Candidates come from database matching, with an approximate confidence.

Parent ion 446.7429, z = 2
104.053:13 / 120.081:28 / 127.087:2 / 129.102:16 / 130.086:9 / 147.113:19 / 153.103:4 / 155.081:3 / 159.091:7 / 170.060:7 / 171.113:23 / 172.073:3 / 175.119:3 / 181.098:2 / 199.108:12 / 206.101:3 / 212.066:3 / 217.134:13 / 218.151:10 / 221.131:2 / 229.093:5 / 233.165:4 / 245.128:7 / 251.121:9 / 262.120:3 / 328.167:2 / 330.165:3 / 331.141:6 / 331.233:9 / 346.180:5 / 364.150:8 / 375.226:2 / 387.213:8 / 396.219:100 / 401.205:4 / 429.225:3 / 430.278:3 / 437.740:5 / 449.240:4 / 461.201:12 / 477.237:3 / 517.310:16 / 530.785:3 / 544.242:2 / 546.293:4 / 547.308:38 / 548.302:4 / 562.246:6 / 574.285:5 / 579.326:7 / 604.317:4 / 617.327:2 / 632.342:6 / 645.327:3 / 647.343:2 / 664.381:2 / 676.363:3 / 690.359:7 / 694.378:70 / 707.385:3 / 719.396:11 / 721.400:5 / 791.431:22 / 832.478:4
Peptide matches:
1. TPFTDIAK (prob. 0.99)
PTMs: none
Calculated monoisotopic mass: 891.4702 Da
Explained intensity: 73%
Bond coverage: 6 of 7
Protein match: Transcriptional regulator, AsnC family (Celly_2979, F0RCR4)
Protein positions: 23-30
Species: Cellulophaga lytica
Order taken from the database: T4-D5
Peak assignments: 120.081 immonium F | 129.102 y1-H2O | 130.086 y1-NH3 | 147.113 y1 | 171.113 a2 | 181.098 b2-H2O | 199.108 b2 | 217.134 PF-CO internal | 218.151 y2 | 245.128 PF internal | 328.167 b3-H2O | 330.165 TDI internal | 331.233 y3 | 346.180 b3 | 364.150 FTD internal | 387.213 y7-H2O^2 | 396.219 y7^2 | 401.205 TDIA internal | 437.740 precursor-H2O^2 | 461.201 PFTD internal | 477.237 FTDI internal | 544.242 b5-H2O | 547.308 y5 | 562.246 b5 | 574.285 PFTDI internal | 645.327 PFTDIA internal | 676.363 y6-H2O | 694.378 y6 | 791.431 y7

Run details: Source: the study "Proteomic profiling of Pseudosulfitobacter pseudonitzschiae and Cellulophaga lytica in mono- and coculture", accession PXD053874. The study covers Cellulophaga lytica and Pseudosulfitobacter pseudonitzschiae. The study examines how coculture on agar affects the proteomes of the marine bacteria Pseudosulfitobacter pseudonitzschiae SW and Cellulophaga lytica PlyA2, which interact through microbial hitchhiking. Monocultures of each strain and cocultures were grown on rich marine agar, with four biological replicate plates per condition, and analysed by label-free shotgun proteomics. Experimental condition: material: cells from agar colonies; medium: RMAR agar (1.2% agar). Digestion: trypsin. How were the spectra acquired? On Orbitrap Exploris 480, using HCD.